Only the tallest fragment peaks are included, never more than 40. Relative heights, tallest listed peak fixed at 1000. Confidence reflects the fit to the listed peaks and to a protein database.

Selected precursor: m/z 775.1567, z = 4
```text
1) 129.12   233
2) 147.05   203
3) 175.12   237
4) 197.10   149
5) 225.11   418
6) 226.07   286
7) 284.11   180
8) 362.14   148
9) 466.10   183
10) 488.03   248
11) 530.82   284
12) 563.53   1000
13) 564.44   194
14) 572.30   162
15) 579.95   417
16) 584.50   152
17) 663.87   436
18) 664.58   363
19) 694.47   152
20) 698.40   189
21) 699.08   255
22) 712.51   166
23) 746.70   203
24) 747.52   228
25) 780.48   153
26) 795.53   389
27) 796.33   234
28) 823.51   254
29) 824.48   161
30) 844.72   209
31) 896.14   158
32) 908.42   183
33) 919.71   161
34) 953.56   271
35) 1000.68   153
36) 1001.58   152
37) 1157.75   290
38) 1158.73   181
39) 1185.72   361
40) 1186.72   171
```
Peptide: not identified

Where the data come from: Organism: Mus musculus. The experiment used Orbitrap Fusion Lumos as its mass spectrometer. Expect fragment mass errors of up to 0.5 m/z.